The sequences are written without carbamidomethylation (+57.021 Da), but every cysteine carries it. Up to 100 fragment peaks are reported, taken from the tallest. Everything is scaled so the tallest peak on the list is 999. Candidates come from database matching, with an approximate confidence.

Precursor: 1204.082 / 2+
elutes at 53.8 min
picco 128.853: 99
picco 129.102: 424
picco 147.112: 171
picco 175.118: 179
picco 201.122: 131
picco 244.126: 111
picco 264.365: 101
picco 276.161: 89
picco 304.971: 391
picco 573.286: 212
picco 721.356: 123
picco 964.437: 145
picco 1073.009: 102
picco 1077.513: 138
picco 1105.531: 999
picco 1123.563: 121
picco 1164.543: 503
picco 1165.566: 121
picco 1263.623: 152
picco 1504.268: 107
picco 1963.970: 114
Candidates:
* SLDKENQESLVSLNEGGMETVK | 90%
Elemental formula: C99H167N27O40S
Theoretical neutral mass: 2406.1584 Da
Bond coverage: 8 of 21
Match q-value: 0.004
Precursor neutral mass: 2406.149 Da
Order taken from the database: S1-L2, D3-E5, N6-L10, N14-E15, G16-V21
Fragment matches:
y(11) 1164.54
y(1)-H2O 129.10
b(5) 573.29
y(1) 147.11
y(12) 1263.62
y(9) 964.44
y(10) 1077.51
b(2) 201.12
y(7) 721.36

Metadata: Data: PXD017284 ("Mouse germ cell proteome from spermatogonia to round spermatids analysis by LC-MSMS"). The material is from Mus musculus. The sample: material: male germ cells; fraction: fraction 1. The proteins underwent trypsin digestion. How were the spectra acquired? On Q Exactive HF, using HCD.